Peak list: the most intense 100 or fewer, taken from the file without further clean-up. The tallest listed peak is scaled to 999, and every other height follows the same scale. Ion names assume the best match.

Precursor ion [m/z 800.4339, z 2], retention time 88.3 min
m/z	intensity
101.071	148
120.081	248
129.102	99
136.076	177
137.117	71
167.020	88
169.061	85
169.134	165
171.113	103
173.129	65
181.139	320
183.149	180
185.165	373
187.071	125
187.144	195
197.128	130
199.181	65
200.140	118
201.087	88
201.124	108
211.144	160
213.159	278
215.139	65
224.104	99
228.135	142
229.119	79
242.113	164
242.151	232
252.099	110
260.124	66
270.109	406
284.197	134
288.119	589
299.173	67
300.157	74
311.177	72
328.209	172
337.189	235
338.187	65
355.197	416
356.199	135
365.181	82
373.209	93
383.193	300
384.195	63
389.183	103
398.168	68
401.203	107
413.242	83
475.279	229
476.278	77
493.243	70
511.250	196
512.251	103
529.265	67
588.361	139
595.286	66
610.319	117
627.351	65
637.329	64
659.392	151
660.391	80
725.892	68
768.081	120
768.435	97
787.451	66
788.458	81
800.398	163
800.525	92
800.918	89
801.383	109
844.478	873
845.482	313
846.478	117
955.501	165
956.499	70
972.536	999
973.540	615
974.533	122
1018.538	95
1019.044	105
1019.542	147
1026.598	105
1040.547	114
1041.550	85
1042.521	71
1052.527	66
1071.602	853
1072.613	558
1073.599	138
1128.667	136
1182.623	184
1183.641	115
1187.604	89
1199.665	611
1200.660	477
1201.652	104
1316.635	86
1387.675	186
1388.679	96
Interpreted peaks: 181.14 y1 +R[+6.0201], 328.21 y2 +F, 475.28 y3 +F, 588.36 y4 +L, 659.39 y5 +A, 787.45 y6 +Q, 844.48 y7 +G, 972.54 y8 +Q, 1071.60 y9 +V, 1199.67 y10 +Q, 187.07 b2 +EG, 288.12 b3 +T, 401.20 b4 +I, 529.27 b5 +Q, 311.18 y2-NH3, 955.50 y8-NH3, 1182.62 y10-NH3, 169.06 b2-H2O, 270.11 b3-H2O, 383.19 b4-H2O, 511.25 b5-H2O, 610.32 b6-H2O, 260.12 a3, 373.21 a4, 187.14 TI-CO internal, 197.13 TI-H2O internal, 200.14 QV-CO internal, 215.14 TI internal, 228.14 QV internal, 242.15 IQ internal, 101.07 imm(Q), 120.08 imm(F), 384.20 b4-H2O+i, 476.28 y3+i, 512.25 b5-H2O+i, 660.39 y5+i, 845.48 y7+i, 956.50 y8-NH3+i, 973.54 y8+i, 1072.61 y9+i, 1200.66 y10+i
Candidates, best first:
#1 EGTIQVQGQALFFR[+6.0201]: very high, 99%
Molecular formula: C66[13C]6H112N20O21; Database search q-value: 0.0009; Protein match: Putative protein-lysine deacylase ABHD14B (ABHD14B, Q96IU4); Species: Homo sapiens; Residues whose order the peaks leave open: E1-G2

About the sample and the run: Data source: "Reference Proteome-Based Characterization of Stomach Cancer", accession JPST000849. Biological source: Homo sapiens. Sample conditions: strain: SNU-1; material: cells; health: stomach cancer; fraction: fraction 7. Peptides were produced with trypsin as the protease. MS2 spectra: HCD, acquired on Q Exactive.